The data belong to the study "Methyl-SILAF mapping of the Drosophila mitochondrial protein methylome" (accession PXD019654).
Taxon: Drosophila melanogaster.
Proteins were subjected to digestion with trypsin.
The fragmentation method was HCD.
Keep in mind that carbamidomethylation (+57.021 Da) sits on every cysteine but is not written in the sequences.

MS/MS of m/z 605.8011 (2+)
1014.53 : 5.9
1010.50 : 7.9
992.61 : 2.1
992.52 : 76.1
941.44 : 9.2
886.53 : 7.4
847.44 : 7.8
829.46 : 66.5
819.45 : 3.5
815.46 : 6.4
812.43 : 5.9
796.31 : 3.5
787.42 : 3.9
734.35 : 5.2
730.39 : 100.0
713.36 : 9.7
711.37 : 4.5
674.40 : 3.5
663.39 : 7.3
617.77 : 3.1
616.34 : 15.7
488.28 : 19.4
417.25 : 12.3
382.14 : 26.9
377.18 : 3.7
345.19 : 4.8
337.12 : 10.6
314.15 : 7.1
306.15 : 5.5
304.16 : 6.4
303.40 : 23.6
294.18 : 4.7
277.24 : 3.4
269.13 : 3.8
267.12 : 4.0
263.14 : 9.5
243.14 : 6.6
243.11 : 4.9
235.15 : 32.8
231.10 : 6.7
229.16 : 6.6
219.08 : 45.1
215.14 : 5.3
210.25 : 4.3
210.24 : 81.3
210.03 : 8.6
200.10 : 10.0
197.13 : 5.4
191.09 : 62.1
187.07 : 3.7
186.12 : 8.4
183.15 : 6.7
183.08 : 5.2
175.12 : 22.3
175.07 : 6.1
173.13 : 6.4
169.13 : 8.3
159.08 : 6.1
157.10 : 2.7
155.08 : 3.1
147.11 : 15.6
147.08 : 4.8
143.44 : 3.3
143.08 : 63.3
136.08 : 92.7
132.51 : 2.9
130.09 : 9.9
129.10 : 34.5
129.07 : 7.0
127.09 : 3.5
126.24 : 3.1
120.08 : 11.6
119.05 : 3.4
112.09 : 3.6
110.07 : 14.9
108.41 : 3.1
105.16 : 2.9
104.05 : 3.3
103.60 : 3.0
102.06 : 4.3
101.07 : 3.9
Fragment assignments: y1+ (175.12), y2+ (304.16), y3+ (417.25), y4+ (488.28), y5+ (616.34), y6+ (730.39), y7+ (829.46), y8+ (992.52), b2+ (219.08), b3+ (382.14), y6-NH3+ (713.36), y7-NH3+ (812.43), a2+ (191.09), QA internal (200.10), IE-CO internal (215.14), YV-CO internal (235.15), NQ internal (243.11), IE internal (243.14), YV internal (263.14), NQA internal (314.15), YVN internal (377.18), immonium Q (101.07), immonium E (102.06), immonium M (104.05), immonium R-NH3 (112.09), immonium Y (136.08)
Matches:
- SMYVNQAIER (prob. 0.99)
Chemical formula: C51H83N15O17S | Precursor error: +5.3 ppm | Bond coverage: 8 of 9 | Taxon: Drosophila melanogaster | Observed mass: 1209.588 Da | Peptide ends: one end was not made by the enzyme